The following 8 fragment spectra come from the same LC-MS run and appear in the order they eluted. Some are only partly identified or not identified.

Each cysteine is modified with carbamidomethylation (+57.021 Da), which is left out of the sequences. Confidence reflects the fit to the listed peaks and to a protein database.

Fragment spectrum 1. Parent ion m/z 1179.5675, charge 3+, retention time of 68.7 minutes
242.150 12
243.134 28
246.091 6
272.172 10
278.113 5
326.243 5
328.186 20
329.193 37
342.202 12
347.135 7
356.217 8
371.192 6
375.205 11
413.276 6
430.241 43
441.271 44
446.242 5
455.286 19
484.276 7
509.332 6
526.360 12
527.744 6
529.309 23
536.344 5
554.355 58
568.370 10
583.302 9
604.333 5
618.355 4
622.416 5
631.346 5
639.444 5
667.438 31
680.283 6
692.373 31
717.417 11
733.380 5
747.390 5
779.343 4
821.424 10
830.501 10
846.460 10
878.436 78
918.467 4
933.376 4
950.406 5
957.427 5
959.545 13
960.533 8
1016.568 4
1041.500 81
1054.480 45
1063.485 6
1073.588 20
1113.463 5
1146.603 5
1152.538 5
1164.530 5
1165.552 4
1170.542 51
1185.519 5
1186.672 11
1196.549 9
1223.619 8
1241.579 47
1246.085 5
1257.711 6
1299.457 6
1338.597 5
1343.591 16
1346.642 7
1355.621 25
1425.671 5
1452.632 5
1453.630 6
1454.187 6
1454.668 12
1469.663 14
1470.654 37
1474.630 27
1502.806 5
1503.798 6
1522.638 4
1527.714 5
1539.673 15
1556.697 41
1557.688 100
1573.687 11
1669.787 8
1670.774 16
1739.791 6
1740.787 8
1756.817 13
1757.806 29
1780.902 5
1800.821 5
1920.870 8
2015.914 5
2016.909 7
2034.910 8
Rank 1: LIVDLIYEGGIANMNYSISN(+0.98)NAEYGEYVTGPR, 0.55; LIVDLIYEGGIANMN(+0.98)YSISNNAEYGEYVTGPR, 0.25; LIVDLIYEGGIAN(+0.98)MNYSISNNAEYGEYVTGPR, 0.10
Precursor neutral mass: 3535.681 Da
Assignments for the leading candidate: 1557.688 is y14, 1041.500 is y9, 878.436 is y8, 554.355 is b5, 1170.542 is y10, 1241.579 is y11, 441.271 is b4, 430.241 is y4, 329.193 is y3, 1470.654 is y13, 692.373 is y6, 667.438 is b6, 1757.806 is y16, 1355.621 is y12, 529.309 is y5, 1073.588 is b10, 328.186 is internal IVD, 1670.774 is y15, 1539.673 is y14-H2O, 959.545 is b8, 342.202 is internal DLI, 242.150 is internal GIA, 526.360 is a5, 1186.672 is b11, 830.501 is b7, 272.172 is y2, 1920.870 is y17, 1740.787 is y16-H2O iso1, 2034.910 is y18, 2016.909 is y18-H2O, 1453.630 is y13-NH3, 1739.791 is y16-H2O, 246.091 is internal NM, 1257.711 is b12, 413.276 is a4, 639.444 is a6, 1338.597 is y12-NH3, 278.113 is internal NY, 1452.632 is y13-H2O, 326.243 is b3, 536.344 is b5-H2O, 1152.538 is y10-H2O, 779.343 is y14^2, 1016.568 is b9

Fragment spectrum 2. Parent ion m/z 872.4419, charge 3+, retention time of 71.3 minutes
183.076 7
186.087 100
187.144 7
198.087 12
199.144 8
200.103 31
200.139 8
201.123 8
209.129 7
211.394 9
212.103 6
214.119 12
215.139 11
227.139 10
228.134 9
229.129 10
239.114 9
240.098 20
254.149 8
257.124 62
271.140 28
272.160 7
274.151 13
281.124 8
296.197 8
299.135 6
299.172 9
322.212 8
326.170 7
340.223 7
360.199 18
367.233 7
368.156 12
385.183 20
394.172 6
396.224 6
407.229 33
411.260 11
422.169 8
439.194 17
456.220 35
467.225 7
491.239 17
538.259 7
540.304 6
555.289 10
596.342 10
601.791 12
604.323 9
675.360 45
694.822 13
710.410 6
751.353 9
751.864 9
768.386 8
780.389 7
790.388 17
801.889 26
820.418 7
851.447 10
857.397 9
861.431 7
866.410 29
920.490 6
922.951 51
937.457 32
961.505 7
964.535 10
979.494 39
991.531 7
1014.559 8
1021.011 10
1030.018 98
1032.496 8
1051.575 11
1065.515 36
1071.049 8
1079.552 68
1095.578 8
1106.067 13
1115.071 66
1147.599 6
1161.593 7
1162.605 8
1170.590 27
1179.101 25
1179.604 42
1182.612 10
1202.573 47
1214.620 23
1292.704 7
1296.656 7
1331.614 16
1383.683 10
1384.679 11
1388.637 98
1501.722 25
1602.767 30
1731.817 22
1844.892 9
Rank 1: NAAQAVTLLETIGEHQFDALMGGAR with an M+2 precursor, 0.99
Calculated monoisotopic mass: 2612.3017 Da
Explained intensity: 76%
Precursor neutral mass: 2614.304 Da (M+2 peak)
Assignments: 186.087 is b2, 1030.018 is y19^2, 1388.637 is y13, 1079.552 is y20^2, 1115.071 is y21^2, 257.124 is b3, 922.951 is y17^2, 1202.573 is y11, 675.360 is y7, 1179.604 is y22^2 iso1, 979.494 is y18^2, 1065.515 is y10, 456.220 is b5, 937.457 is y9, 200.103 is internal AQ, 1602.767 is y15, 866.410 is y16^2, 271.140 is internal AAQ, 1170.590 is y22-NH3^2, 801.889 is y15^2, 1179.101 is y22^2, 1501.722 is y14, 1214.620 is y23^2, 1731.817 is y16, 385.183 is b4, 240.098 is b3-NH3, 360.199 is y4, 491.239 is y5, 439.194 is b5-NH3, 790.388 is y8, 1331.614 is y12, 694.822 is y13^2, 1106.067 is y21-H2O^2, 368.156 is b4-NH3, 601.791 is y11^2, 215.139 is internal TL, 555.289 is b6, 229.129 is a3, 1021.011 is y19-H2O^2, 299.172 is internal QAV, 1844.892 is y17, 239.114 is b3-H2O, 604.323 is y6, 857.397 is y16-H2O^2, 1095.578 is b11-NH3, 201.123 is internal VT, 254.149 is internal AVT-H2O, 187.144 is internal TL-CO, 538.259 is b6-NH3, 272.160 is internal AVT

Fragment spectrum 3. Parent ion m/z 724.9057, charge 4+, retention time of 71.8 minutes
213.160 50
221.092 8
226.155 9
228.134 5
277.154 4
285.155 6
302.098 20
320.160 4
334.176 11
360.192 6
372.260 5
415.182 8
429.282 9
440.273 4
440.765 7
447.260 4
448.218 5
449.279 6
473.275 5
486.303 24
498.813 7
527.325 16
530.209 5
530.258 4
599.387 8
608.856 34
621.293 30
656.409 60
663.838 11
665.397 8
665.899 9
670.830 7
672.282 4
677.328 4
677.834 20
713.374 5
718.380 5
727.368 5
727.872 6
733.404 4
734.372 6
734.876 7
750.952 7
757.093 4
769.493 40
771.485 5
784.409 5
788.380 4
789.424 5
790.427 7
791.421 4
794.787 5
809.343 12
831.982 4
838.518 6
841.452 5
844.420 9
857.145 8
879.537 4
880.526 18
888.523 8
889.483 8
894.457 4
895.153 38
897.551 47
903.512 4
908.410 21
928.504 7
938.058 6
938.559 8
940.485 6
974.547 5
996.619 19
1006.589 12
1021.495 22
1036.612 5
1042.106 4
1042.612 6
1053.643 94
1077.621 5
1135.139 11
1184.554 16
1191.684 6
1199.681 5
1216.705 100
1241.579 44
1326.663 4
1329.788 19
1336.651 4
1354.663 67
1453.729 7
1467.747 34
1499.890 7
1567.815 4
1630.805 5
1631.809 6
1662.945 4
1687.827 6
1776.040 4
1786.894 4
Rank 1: LVN(+0.98)GELDAAHVLYGLIYGVQLGIGGPKK with an M+1 precursor, 0.90
Calculated monoisotopic mass: 2894.5906 Da
Explained intensity: 65%
Precursor neutral mass: 2895.594 Da (M+1 peak)
Assignments: 1216.705 is y12, 1053.643 is y11, 656.409 is y7, 213.160 is b2, 897.551 is y9, 769.493 is y8, 895.153 is y26^3, 608.856 is y12^2, 486.303 is y5, 1021.495 is b10, 302.098 is internal N(+0.98)GE, 996.619 is y10, 1329.788 is y13, 880.526 is y9-NH3, 527.325 is y11^2, 1006.589 is y19^2, 1135.139 is y22^2, 334.176 is internal LYG, 226.155 is internal PK, 665.899 is y13^2 iso1, 429.282 is y4, 415.182 is internal N(+0.98)GEL, 665.397 is y13^2, 938.559 is y18^2 iso1, 221.092 is internal YG, 599.387 is y6, 888.523 is y17^2, 1499.890 is y15, 440.765 is y9-NH3^2, 498.813 is y10^2, 1453.729 is b14, 938.058 is y18^2, 1042.612 is y20^2 iso1, 727.872 is b14^2 iso1, 449.279 is y9^2, 285.155 is internal GVQ, 1191.684 is y23^2, 1077.621 is y21^2, 228.134 is internal VQ, 1036.612 is y11-NH3, 372.260 is y3, 794.787 is y23^3, 727.368 is b14^2, 1199.681 is y12-NH3, 448.218 is internal YGVQ, 831.982 is y16^2, 1042.106 is y20^2, 1662.945 is y16, 1776.040 is y17, 277.154 is internal LY, 320.160 is internal YGV, 757.093 is y22^3, 447.260 is internal LYGL

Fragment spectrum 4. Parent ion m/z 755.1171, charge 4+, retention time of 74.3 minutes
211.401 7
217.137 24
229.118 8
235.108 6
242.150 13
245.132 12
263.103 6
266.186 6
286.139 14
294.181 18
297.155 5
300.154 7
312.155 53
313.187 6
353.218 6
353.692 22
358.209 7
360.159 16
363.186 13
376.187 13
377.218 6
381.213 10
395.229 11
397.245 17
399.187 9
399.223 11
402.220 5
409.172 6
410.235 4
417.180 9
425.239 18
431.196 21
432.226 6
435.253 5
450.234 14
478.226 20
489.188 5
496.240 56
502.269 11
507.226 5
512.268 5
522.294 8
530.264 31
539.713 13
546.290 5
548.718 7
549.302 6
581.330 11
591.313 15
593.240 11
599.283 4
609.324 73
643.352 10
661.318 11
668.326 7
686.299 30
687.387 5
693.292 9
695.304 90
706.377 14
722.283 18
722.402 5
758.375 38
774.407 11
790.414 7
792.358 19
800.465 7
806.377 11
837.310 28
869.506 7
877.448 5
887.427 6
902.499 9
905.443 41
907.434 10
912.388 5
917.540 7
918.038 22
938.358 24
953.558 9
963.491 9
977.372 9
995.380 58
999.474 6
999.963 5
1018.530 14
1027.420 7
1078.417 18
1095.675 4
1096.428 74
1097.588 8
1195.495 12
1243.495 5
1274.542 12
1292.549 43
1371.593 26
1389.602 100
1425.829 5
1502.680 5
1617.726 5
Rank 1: MLDAVIDFLPSPVDIPPVTGTDEDDSEK with an M+2 precursor, 0.99
Calculated monoisotopic mass: 3014.4318 Da
Explained intensity: 72%
Precursor neutral mass: 3016.439 Da (M+2 peak)
Assignments: 1389.602 is y13, 695.304 is y13^2, 1096.428 is y10, 609.324 is internal PSPVDI, 995.380 is y9, 496.240 is internal PSPVD, 312.155 is internal PVD, 1292.549 is y12, 905.443 is b8, 758.375 is b7, 530.264 is b5, 686.299 is y13-H2O^2, 837.310 is y7, 1371.593 is y13-H2O, 217.137 is a2, 938.358 is y8, 431.196 is b4, 425.239 is internal PVDI, 294.181 is internal PPV, 1078.417 is y10-H2O, 722.283 is y6, 360.159 is b3, 286.139 is internal DAV, 1018.530 is b9, 363.186 is y3, 539.713 is y10-H2O^2, 376.187 is internal IDF, 1274.542 is y12-H2O, 1195.495 is y11, 245.132 is b2, 395.229 is internal LPSP, 399.223 is internal LDAV, 502.269 is a5, 593.240 is y5, 643.352 is b6, 381.213 is internal PSPV, 977.372 is y9-H2O, 399.187 is internal SPVD, 522.294 is internal PVDIP, 229.118 is internal LD, 300.154 is internal LDA, 548.718 is y10^2, 235.108 is internal DF-CO, 263.103 is internal DF, 887.427 is b8-H2O, 1617.726 is y15, 489.188 is y9-H2O^2, 877.448 is a8, 1502.680 is y14

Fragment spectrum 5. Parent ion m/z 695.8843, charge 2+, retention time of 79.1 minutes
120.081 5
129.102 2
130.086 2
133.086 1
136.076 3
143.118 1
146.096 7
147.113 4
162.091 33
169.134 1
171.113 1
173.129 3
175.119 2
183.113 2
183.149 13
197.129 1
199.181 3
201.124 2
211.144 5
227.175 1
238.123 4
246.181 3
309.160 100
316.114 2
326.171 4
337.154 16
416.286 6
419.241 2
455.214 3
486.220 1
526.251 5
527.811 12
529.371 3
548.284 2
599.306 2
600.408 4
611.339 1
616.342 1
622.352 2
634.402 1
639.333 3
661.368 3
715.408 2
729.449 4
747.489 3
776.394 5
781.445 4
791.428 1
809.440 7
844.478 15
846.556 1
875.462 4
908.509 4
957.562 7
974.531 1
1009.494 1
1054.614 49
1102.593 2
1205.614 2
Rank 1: (+26.02)-FYPIDEALGLVK, 0.55; something else, 0.45
Precursor neutral mass: 1389.754 Da
Assignments: 309.160 is a2, 1054.614 is y10, 337.154 is b2, 844.478 is y8, 183.149 is internal PI-CO, 527.811 is y10^2, 146.096 is a1, 957.562 is y9, 416.286 is y4, 120.081 is F immonium, 211.144 is internal PI, 526.251 is internal PIDEA, 729.449 is y7, 326.171 is internal PID, 147.113 is y1, 600.408 is y6, 455.214 is internal PIDE, 529.371 is y5, 639.333 is internal PIDEAL, 246.181 is y2, 136.076 is Y immonium, 129.102 is y1-H2O, 316.114 is internal DEA, 130.086 is y1-NH3, 171.113 is internal LG, 143.118 is internal LG-CO

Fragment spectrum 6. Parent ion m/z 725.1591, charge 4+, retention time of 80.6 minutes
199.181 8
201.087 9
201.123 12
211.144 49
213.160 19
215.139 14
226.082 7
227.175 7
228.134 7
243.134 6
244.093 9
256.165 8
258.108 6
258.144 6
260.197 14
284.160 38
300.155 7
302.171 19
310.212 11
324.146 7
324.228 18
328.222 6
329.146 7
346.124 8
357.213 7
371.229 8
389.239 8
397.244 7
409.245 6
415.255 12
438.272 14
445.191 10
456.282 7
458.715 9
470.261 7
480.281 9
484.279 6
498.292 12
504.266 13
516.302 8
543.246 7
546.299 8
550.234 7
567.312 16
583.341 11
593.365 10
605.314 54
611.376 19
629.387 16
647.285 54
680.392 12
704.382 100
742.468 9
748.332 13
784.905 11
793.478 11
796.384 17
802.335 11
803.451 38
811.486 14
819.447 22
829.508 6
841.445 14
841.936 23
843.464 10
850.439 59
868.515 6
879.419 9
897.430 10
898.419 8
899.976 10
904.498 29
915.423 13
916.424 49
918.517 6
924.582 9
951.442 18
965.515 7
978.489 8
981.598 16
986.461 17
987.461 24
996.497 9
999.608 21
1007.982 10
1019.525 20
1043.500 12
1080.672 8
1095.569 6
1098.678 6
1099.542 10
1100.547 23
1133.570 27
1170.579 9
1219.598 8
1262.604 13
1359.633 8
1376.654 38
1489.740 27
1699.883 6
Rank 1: STLLTLLSLGVVPIINENDTVVTDEIK with an M+1 precursor, 0.99
Calculated monoisotopic mass: 2895.6056 Da
Explained intensity: 63%
Precursor neutral mass: 2896.607 Da (M+1 peak)
Assignments: 704.382 is y6, 850.439 is y15^2, 605.314 is y5, 211.144 is internal PI, 803.451 is y7, 1376.654 is y12, 284.160 is b3-H2O, 904.498 is y8, 1489.740 is y13, 1133.570 is y10, 841.936 is y15-NH3^2, 999.608 is b10, 1019.525 is y9, 611.376 is b6-H2O, 302.171 is b3, 324.228 is internal PII, 981.598 is b10-H2O, 567.312 is internal PIINE, 629.387 is b6, 438.272 is internal PIIN, 260.197 is y2, 811.486 is b8-H2O, 215.139 is internal TL, 504.266 is y4, 1262.604 is y11, 498.292 is b5-H2O, 415.255 is b4, 201.123 is internal LS, 310.212 is internal VPI, 899.976 is y16^2, 445.191 is internal VTDE, 244.093 is internal NE, 924.582 is b9-H2O, 742.468 is b7, 199.181 is internal LL-CO, 389.239 is y3, 346.124 is internal TDE, 516.302 is b5, 256.165 is internal GVV, 371.229 is y3-H2O, 1080.672 is b11-H2O, 1359.633 is y12-NH3, 357.213 is internal SLGV, 397.244 is b4-H2O, 227.175 is internal LL, 470.261 is internal IINE, 228.134 is internal IN, 226.082 is internal NE-H2O, 829.508 is b8, 1098.678 is b11, 258.144 is internal SLG, 243.134 is internal EI, 1699.883 is y15, 328.222 is internal TLL

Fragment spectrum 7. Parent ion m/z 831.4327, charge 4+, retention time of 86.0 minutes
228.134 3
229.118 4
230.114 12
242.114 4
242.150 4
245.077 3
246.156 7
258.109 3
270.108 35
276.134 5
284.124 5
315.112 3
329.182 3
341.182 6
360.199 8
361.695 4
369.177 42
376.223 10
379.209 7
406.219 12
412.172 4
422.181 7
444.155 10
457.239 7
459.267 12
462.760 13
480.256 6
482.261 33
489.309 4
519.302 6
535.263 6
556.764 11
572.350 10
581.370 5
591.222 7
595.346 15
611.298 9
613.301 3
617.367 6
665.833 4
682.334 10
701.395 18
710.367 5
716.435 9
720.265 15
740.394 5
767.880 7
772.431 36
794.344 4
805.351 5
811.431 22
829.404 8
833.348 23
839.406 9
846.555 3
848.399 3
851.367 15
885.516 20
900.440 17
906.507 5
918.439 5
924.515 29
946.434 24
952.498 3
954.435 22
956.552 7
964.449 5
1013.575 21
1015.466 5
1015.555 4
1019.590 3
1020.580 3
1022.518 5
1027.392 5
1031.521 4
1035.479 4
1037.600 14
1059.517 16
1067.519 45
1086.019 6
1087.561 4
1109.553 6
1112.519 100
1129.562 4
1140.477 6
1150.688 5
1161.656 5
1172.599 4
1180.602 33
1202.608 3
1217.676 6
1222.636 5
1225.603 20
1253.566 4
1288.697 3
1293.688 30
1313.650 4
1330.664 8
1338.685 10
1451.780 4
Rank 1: TQVQPSVALLLPGCEFELLLPDAFFLSCR with an M+2 precursor, 0.99
Calculated monoisotopic mass: 3319.6985 Da
Explained intensity: 33%
Precursor neutral mass: 3321.702 Da (M+2 peak)
Assignments: 1112.519 is y9, 924.515 is b9, 811.431 is b8, 1225.603 is y10, 900.440 is y7, 720.265 is internal PGCEFE, 1037.600 is b10, 230.114 is b2, 556.764 is y9^2, 1338.685 is y11, 444.155 is internal PGCE, 682.334 is y5, 829.404 is y6, 422.181 is y3, 591.222 is internal PGCEF, 457.239 is b4, 1086.019 is y18^2, 535.263 is y4, 740.394 is b7, 1150.688 is b11, 284.124 is internal PDA, 906.507 is b9-H2O, 1015.466 is y8, 1451.780 is y12, 315.112 is internal PGC, 1019.590 is b10-H2O, 1020.580 is b10-NH3, 329.182 is b3, 613.301 is y10^2

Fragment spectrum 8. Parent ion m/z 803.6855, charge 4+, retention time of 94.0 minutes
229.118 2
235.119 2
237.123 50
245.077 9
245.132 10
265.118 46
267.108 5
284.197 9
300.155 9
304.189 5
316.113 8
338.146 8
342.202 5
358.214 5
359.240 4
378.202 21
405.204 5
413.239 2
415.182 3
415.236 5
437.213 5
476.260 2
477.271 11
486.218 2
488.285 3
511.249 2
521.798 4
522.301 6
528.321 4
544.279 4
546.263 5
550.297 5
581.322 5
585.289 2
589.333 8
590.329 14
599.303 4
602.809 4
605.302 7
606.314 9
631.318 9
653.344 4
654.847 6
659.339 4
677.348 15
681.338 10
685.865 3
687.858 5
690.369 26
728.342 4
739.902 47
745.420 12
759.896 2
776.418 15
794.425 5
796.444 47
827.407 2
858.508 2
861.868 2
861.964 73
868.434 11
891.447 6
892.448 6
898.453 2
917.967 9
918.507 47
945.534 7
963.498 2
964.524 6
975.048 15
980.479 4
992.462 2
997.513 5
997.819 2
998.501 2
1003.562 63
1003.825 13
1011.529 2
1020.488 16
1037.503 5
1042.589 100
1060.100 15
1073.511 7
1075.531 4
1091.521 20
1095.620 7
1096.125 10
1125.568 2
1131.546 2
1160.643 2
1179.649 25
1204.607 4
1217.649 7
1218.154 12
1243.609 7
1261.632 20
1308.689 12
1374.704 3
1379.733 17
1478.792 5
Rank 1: TYIVEAVDEALGLLMLVAEHPSLGVTELAR with an M+2 precursor, 0.99
Calculated monoisotopic mass: 3208.7054 Da
Explained intensity: 84%
Precursor neutral mass: 3210.713 Da (M+2 peak)
Assignments: 1042.589 is y10, 861.964 is y16^2, 1003.562 is y19^2, 237.123 is a2, 918.507 is y17^2, 796.444 is y15^2, 739.902 is y14^2, 265.118 is b2, 690.369 is y13^2, 1179.649 is y11, 378.202 is b3, 1091.521 is b10, 1261.632 is b12, 1379.733 is y13, 1020.488 is b9, 1060.100 is y20^2, 677.348 is b6, 975.048 is y18^2, 776.418 is b7, 590.329 is y11^2, 1218.154 is y23^2 iso1, 1308.689 is y12, 745.420 is y7, 477.271 is b4, 1096.125 is y21^2 iso1, 245.132 is internal LM, 606.314 is b5, 300.155 is internal VEA, 245.077 is internal DE, 284.197 is internal LGL, 316.113 is internal DEA, 589.333 is y5, 338.146 is internal AEH, 1073.511 is b10-H2O, 1095.620 is y21^2, 1217.649 is y23^2, 1243.609 is b12-H2O, 945.534 is y9, 654.847 is y12^2, 522.301 is y10^2 iso1, 892.448 is b8 iso1, 891.447 is b8, 267.108 is internal EH, 437.213 is internal VAEH, 1478.792 is y14, 358.214 is internal LLM, 342.202 is internal IVE, 415.236 is internal GLLM, 581.322 is y11-H2O^2, 521.798 is y10^2, 1204.607 is b11, 659.339 is b6-H2O, 359.240 is y3, 1374.704 is b13, 415.182 is internal EAVD, 488.285 is y4, 235.119 is internal HP, 413.239 is internal IVEA, 229.118 is internal VE, 858.508 is y8

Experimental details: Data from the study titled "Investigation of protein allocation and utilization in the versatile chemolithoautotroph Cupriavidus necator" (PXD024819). The biological source of the sample is Cupriavidus necator H16. Experimental condition: strain: H16 (DSM 428); genome: GCA_000009285.2; material: whole cells; setting: chemostat steady state; medium: minimal medium, ammonium limitation (fructose carbon source); dilution rate: 0.20 per hour. Proteins were digested with trypsin. Instrument and fragmentation method: Q Exactive HF, HCD.